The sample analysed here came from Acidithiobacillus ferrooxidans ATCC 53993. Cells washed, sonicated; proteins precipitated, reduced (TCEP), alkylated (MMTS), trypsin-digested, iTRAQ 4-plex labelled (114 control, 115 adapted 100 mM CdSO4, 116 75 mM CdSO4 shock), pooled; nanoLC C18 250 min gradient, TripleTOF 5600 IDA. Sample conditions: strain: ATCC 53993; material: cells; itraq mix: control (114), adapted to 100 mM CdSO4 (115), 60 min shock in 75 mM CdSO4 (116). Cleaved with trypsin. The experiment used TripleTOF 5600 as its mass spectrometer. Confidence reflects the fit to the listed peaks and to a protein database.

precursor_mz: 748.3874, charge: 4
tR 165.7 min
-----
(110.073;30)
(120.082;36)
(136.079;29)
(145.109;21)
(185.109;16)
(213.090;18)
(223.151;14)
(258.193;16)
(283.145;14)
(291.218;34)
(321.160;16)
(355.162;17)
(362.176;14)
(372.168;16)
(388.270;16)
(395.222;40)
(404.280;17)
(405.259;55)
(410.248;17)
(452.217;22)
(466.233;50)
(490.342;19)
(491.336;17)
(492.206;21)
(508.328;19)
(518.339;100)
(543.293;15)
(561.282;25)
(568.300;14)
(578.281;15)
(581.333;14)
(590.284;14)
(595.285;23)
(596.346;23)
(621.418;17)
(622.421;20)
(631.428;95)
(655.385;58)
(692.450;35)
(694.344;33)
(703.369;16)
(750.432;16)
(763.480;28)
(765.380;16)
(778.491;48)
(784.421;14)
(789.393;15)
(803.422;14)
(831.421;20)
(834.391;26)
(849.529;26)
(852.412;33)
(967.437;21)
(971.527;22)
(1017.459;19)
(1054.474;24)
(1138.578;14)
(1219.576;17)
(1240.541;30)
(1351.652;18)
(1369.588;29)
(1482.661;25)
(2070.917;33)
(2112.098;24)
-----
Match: (itraq4)-LFILFAAPPEQHLEWSDSAVEGAYR
Confidence: almost certain, 99%
Lower-ranked matches: none
Chemical formula: C137[13C]3H204N33[15N]O39
Precursor mass error: +3.6 ppm
Share of listed intensity explained: 51%
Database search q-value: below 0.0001
Source protein: Leucine--tRNA ligase (leuS, A0A2W1K6E6)
Identified fragments:
- imm H, 110.07
- imm F, 120.08
- imm Y, 136.08
- whole tag, 145.11
- b1+, 258.19
- y2-NH3+, 321.16
- b2+, 405.26
- y4+, 466.23
- a3+, 490.34
- b3+, 518.34
- y5+, 595.29
- b4+, 631.43
- y6+, 694.34
- y7+, 765.38
- b5+, 778.49
- y8-H2O+, 834.39
- b6+, 849.53
- y8+, 852.41
- y9+, 967.44
- y10+, 1054.47
- y11+, 1240.54
- y12+, 1369.59
- y13+, 1482.66
- y18+, 2070.92